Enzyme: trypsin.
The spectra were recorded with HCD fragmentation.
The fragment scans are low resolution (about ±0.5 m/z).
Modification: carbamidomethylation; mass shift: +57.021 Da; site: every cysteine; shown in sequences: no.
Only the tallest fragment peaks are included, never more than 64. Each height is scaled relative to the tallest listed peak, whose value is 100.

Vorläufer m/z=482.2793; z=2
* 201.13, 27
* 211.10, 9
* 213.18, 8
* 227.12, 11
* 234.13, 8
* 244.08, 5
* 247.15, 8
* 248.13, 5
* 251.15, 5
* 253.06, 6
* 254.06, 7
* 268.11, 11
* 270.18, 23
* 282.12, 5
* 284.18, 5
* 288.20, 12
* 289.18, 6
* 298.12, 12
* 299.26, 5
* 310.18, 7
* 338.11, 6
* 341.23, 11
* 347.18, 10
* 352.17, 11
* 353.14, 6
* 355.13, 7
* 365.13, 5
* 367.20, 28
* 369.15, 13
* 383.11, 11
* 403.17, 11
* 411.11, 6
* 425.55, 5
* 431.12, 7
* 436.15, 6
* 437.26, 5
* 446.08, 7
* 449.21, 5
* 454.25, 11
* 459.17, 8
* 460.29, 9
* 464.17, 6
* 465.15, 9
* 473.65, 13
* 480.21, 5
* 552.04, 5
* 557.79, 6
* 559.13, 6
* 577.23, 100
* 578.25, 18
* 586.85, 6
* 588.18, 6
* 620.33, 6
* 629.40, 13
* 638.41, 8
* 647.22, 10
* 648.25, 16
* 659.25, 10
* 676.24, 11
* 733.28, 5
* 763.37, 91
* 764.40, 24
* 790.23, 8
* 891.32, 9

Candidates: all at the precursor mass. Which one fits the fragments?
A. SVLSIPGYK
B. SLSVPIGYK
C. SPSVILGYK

It's B: SLSVPIGYK. b and y ion matches: 5 for A, 9 for B and 4 for C.

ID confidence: secure, 99%
Fragment ions: [(201.13, "b2"), (270.18, "b3-H2O"), (288.20, "b3"), (310.18, "y2"), (367.20, "y3"), (369.15, "b4-H2O"), (480.21, "y4"), (577.23, "y5"), (578.25, "y5 13C"), (676.24, "y6"), (763.37, "y7"), (764.40, "y7 13C")]